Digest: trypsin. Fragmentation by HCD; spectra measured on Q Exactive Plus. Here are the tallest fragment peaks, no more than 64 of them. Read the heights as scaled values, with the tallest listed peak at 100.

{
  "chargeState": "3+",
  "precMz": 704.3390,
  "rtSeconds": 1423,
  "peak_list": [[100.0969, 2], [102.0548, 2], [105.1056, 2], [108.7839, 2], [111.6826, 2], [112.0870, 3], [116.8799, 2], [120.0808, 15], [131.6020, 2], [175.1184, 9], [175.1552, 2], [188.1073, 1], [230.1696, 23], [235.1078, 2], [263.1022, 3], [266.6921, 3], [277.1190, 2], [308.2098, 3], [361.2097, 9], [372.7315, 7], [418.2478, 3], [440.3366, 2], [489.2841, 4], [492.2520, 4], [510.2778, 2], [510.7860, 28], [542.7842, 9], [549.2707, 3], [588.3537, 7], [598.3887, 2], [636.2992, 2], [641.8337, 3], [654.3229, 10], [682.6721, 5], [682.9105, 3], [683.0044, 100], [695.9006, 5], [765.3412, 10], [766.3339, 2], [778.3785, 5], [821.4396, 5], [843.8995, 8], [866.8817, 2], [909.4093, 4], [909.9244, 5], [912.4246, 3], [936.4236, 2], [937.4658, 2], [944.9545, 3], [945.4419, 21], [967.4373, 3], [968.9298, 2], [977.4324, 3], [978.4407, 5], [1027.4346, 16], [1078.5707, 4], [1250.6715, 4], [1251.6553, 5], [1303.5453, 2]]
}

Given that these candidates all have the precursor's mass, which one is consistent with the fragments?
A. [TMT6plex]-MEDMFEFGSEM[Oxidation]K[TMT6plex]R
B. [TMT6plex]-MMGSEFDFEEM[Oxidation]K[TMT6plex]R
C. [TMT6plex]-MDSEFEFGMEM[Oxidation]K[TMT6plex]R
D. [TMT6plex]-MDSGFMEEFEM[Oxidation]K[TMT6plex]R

B, which is [TMT6plex]-MMGSEFDFEEM[Oxidation]K[TMT6plex]R.

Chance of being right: 99%
Labelled peaks: 102.0548 = Imm-E, 112.0870 = Imm-R-NH3, 120.0808 = Imm-F, 175.1184 = y1, 230.1696 = whole tag, 266.6921 = y2++, 361.2097 = b1, 492.2520 = b2, 510.7860 = y6-CH4SO++, 542.7842 = y6++, 549.2707 = b3, 636.2992 = b4, 683.0044 = precursor-CH4SO+++, 765.3412 = b5, 866.8817 = y12-H2O++, 912.4246 = b6, 968.9298 = b12++, 1027.4346 = b7, 1303.5453 = b9